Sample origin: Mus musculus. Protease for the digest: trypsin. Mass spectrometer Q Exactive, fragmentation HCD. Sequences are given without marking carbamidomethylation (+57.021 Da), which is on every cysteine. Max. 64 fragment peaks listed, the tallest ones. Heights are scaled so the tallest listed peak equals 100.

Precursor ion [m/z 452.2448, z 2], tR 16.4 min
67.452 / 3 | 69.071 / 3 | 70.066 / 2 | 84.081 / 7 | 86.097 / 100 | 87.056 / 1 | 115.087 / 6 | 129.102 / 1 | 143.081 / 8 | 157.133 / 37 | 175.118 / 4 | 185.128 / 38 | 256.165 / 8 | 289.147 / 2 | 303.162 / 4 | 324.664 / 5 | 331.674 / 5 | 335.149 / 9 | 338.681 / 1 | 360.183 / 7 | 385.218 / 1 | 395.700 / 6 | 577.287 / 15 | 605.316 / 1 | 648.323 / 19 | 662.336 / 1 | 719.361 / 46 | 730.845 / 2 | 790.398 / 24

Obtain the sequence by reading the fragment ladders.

Neutral precursor mass: 902.475 Da, from m/z 452.2448 at charge 2+.

y ions read from the C-terminal end; the starting point is water plus a proton (19.018):
y1 175.118: +156.100 = R
y2 335.149: +160.031 = C(+57.02)
y 577.287: +242.138 = maybe E + L/I, or K + N; order not shown
y 648.323: +71.036 = A
y 719.361: +71.038 = A
y 790.398: +71.037 = A
Gap between the last y ion and the whole peptide (MH+): 113.08 = L/I

Reading the b ions from the N-terminus, with a proton (1.007) as the start:
b2 185.128: +184.121 = maybe A + L/I; order not shown
b3 256.165: +71.037 = A

So far the sequence reads LAAA[gap 242.138]CR, with masses in place of the unread parts. Each L may be isoleucine.

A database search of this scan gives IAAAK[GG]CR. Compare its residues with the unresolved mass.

Gap 242.138 -> K[GG] (242.138)
Calculated mass 902.476 Da; observed 902.475 Da.

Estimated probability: 0.98
Fragment annotation:
- 86.097: L/I immonium
- 115.087: int(AA-CO)
- 143.081: int(AA)
- 157.133: a2
- 175.118: y1
- 185.128: b2
- 256.165: b3
- 324.664: y4^2
- 335.149: y2
- 360.183: y5^2
- 385.218: int(AAK[GG])
- 395.700: y6^2
- 577.287: y3
- 648.323: y4
- 719.361: y5
- 790.398: y6